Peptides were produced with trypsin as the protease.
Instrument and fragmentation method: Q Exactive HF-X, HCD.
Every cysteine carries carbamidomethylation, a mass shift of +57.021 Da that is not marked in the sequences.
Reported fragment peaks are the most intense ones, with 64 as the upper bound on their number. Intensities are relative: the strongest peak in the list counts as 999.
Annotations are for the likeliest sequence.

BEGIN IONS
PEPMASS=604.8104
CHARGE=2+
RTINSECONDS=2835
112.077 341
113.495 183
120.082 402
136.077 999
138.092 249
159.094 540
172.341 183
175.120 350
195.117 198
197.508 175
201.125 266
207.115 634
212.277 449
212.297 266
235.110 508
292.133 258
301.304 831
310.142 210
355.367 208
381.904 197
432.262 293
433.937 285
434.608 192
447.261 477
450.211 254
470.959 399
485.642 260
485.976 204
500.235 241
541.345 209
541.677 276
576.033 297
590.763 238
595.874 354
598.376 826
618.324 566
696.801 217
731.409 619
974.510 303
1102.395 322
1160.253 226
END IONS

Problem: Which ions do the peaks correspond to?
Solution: imm. Y 136.077 | imm. W 159.094 | y1 175.120 | a2 207.115 | b2 235.110 | b3 292.133 | y4 432.262 | y6 618.324 | y7 731.409 | y9 974.510

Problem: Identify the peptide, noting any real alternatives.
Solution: YAGWLADGSLR
Probability: 99%

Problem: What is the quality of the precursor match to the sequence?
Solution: The calculated m/z is 604.8066, so the error is +6.3 ppm.

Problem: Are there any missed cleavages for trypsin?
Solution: None.